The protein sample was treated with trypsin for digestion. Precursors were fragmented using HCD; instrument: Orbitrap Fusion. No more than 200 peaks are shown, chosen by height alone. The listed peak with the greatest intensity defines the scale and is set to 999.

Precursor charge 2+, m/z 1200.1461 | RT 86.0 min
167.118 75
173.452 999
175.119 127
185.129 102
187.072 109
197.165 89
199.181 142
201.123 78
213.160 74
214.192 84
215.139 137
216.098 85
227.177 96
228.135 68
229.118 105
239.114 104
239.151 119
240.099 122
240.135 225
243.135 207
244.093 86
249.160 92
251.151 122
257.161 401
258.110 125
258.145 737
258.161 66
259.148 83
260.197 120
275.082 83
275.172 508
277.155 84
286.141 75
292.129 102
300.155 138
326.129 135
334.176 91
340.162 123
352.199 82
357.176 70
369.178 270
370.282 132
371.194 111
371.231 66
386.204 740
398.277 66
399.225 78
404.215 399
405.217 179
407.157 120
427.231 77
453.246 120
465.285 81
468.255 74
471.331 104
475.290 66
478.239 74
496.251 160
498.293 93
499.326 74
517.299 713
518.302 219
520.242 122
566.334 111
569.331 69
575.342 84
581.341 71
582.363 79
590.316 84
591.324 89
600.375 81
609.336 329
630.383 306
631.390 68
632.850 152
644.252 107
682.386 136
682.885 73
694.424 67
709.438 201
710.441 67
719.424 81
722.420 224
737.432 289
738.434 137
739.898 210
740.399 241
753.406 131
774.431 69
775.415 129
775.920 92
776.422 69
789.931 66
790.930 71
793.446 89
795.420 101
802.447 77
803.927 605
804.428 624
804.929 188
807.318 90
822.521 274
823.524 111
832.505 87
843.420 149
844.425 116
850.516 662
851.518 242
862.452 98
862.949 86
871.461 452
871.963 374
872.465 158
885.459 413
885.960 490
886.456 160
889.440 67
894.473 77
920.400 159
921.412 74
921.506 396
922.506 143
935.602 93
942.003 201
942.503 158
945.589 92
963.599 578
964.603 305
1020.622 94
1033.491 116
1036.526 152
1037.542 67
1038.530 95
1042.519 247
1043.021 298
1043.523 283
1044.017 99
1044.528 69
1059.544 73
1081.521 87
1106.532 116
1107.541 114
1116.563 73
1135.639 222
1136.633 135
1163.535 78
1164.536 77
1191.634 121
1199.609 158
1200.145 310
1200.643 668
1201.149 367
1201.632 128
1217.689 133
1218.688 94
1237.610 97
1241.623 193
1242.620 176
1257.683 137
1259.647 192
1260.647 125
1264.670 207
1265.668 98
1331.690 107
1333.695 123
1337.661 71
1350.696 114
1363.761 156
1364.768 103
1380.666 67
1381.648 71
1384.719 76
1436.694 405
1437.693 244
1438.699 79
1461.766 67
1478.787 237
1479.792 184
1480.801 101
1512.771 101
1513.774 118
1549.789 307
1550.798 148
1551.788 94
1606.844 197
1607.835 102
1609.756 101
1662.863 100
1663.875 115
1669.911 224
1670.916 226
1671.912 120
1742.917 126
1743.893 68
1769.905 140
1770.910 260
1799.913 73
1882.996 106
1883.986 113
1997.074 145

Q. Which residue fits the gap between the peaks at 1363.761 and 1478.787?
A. Measured gap 115.026 versus residue mass 115.027: a match to aspartate (D).

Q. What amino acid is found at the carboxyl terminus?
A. It is lysine (K).

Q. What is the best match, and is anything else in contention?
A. KIGVTTHLIGDEVDAGYIIEQK
Estimated confidence: very high
Other possibilities: -

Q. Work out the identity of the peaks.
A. 187.072 internal DA, 199.181 internal LI-CO, 201.123 internal VT, 214.192 a2, 215.139 internal IE-CO, 227.177 internal LI, 229.118 internal EV, 239.114 internal TH, 240.099 internal EQ-H2O, 243.135 internal IE, 244.093 internal DAG, 249.160 internal YI-CO, 251.151 internal HL, 257.161 y2-H2O, 258.110 internal EQ, 258.145 y2-NH3, 259.148 y2-NH3 isotope, 275.172 y2, 277.155 internal YI, 286.141 internal IGD, 292.129 internal AGY, 334.176 internal GYI, 340.162 internal TTH, 352.199 internal THL, 370.282 a4, 371.194 internal IEQ, 371.231 internal IGVT, 386.204 y3-H2O, 398.277 b4, 399.225 internal LIGD, 404.215 y3, 405.217 internal AGYI, 407.157 internal DAGY, 453.246 internal TTHL, 465.285 internal THLI, 471.331 a5, 499.326 b5, 517.299 y4, 518.302 y4 isotope, 582.363 b6-H2O, 600.375 b6, 630.383 y5, 631.390 y5 isotope, 632.850 b12²⁺, 682.386 b13²⁺, 682.885 b13²⁺ isotope, 709.438 a7, 710.441 a7 isotope, 719.424 b7-H2O, 737.432 b7, 738.434 b7 isotope, 739.898 b14²⁺, 740.399 b14²⁺ isotope, 775.415 b15²⁺, 775.920 b15²⁺ isotope, 776.422 b15²⁺ 2nd isotope, 793.446 y6, 795.420 b16-NH3²⁺, 803.927 b16²⁺, 804.428 b16²⁺ isotope, 804.929 b16²⁺ 2nd isotope, 822.521 a8, 823.524 a8 isotope, 832.505 b8-H2O, 850.516 b8, 851.518 b8 isotope, 885.459 b17²⁺, 885.960 b17²⁺ isotope, 886.456 b17²⁺ 2nd isotope, 921.506 y8, 922.506 y8 isotope, 935.602 a9, 942.003 b18²⁺, 942.503 b18²⁺ isotope, 945.589 b9-H2O, 963.599 b9, 964.603 b9 isotope, 1020.622 b10, 1036.526 y9, 1135.639 b11, 1136.633 b11 isotope, 1191.634 p-NH3²⁺, 1200.145 p²⁺, 1200.643 p²⁺ isotope, 1201.149 p²⁺ 2nd isotope, 1363.761 b13, 1364.768 b13 isotope, 1436.694 y13, 1437.693 y13 isotope, 1438.699 y13 2nd isotope, 1461.766 b14-NH3, 1478.787 b14, 1479.792 b14 isotope, 1480.801 b14 2nd isotope, 1549.789 y14, 1550.798 y14 isotope, 1551.788 y14 2nd isotope, 1606.844 b16, 1607.835 b16 isotope, 1662.863 y15, 1663.875 y15 isotope, 1769.905 b17, 1770.910 b17 isotope, 1799.913 y16, 1882.996 b18, 1883.986 b18 isotope

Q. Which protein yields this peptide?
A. phosphoribosylglycinamide formyltransferase 1 (purN, D5RFG8), residues 132 to 153.

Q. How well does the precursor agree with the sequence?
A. m/z calculated: 1200.1445. Resulting error: +1.4 ppm.

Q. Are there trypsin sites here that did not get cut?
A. 1 in total, after K1.

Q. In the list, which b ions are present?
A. b4, b5, b6, b7, b8, b9, b10, b11, b12, b13, b14, b15, b16, b17 and b18.